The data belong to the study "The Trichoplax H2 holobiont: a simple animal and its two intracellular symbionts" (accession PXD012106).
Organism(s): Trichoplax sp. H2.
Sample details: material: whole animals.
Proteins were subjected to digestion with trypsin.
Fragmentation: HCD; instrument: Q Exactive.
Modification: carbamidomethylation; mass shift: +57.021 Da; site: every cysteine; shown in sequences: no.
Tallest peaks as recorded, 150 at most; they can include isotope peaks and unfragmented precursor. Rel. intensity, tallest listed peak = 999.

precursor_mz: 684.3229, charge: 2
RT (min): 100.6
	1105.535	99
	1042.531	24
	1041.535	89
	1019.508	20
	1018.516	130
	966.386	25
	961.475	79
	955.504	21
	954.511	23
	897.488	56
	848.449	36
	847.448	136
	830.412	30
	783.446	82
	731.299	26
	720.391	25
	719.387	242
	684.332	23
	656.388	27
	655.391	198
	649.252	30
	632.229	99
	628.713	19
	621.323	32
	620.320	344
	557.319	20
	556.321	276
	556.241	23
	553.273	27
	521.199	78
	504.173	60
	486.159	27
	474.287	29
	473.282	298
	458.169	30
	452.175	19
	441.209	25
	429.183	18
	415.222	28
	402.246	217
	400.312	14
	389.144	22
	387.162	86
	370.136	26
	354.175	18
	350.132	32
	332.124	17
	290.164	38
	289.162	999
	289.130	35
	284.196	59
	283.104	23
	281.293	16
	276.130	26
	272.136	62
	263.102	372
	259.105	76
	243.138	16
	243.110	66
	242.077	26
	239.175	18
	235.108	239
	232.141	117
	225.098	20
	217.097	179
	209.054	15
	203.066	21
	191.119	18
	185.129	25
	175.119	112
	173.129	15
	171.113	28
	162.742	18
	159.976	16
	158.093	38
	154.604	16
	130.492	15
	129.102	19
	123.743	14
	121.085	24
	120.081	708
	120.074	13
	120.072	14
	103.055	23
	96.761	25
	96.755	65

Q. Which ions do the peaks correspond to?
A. 289.162: y3, 120.081: imm(F), 263.102: b2, 620.320: y6, 473.282: y5, 556.321: y6-CH4SO, 719.387: y7, 235.108: a2, 402.246: y4, 655.391: y7-CH4SO, 847.448: y8, 1018.516: y10, 232.141: y2, 175.119: y1, 1105.535: y11, 632.229: b6-NH3, 387.162: int. SGNQ, 783.446: y8-CH4SO, 961.475: y9, 521.199: b5, 259.105: int. SGN, 243.110: int. NQ, 272.136: y3-NH3, 504.173: b5-NH3, 897.488: y9-CH4SO, 290.164: y3 isotope, 158.093: y1-NH3, 848.449: y8 isotope, 350.132: b3, 621.323: y6 isotope, 649.252: b6, 830.412: y8-NH3, 474.287: y5 isotope, 171.113: int. IG, 656.388: y7-CH4SO isotope, 553.273: y11++, 731.299: b7-NH3, 185.129: int. AI, 720.391: y7 isotope, 966.386: b9, 121.085: imm(F) isotope, 954.511: y10-CH4SO, 389.144: b4-H2O, 203.066: int. DS, 557.319: y6-CH4SO isotope, 332.124: b3-H2O

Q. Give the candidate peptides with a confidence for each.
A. FDSGNQVM(ox)AIGGR
P(correct): 99%